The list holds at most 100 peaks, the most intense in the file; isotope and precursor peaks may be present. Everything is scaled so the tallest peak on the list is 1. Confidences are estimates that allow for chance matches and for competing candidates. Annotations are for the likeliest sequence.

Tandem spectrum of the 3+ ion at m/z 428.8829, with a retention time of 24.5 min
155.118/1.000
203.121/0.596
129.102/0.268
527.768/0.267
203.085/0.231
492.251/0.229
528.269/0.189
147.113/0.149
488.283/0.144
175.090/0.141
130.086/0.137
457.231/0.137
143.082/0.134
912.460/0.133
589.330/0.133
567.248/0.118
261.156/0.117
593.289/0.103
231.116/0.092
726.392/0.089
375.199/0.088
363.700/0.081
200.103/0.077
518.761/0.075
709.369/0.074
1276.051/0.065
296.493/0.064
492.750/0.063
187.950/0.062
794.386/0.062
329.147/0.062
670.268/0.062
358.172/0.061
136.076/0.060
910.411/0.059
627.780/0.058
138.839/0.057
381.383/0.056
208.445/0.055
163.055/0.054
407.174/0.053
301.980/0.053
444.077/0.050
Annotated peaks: 129.102 -> y1-H2O | 130.086 -> y1-NH3 | 143.082 -> internal AA | 147.113 -> y1 | 175.090 -> internal MA-CO | 200.103 -> internal AAG | 203.085 -> internal MA | 203.121 -> a2 | 231.116 -> b2 | 261.156 -> y2 | 329.147 -> internal AAGE | 358.172 -> y3-NH3 | 363.700 -> y6^2+ | 375.199 -> y3 | 488.283 -> y4 | 492.251 -> y9^2+ | 492.750 -> y9^2+ 13C | 518.761 -> y10-H2O^2+ | 527.768 -> y10^2+ | 528.269 -> y10^2+ 13C | 589.330 -> y5 | 593.289 -> y11^2+ | 709.369 -> y6-NH3 | 726.392 -> y6 | 912.460 -> y8
Candidate: VMAAGEHTINNK
Conf.: confident, 99%
Mods: none
Chemical formula: C53H89N17O18S
Calculated monoisotopic mass: 1283.6292 Da
Precursor mass error: -1.8 ppm
Matched intensity: 64%
Bonds covered: 10 of 11
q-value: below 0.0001

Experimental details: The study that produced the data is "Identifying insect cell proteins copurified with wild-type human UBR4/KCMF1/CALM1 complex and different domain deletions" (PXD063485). The sample is from Trichoplusia ni. The sample: strain: High Five cells; material: purified recombinant human UBR4/KCMF1/CALM1 complex with copurified insect proteins; extract: HisTrap affinity and size-exclusion purification. Digestion of the proteins employed trypsin. Data were collected with HCD fragmentation on Orbitrap Exploris 480.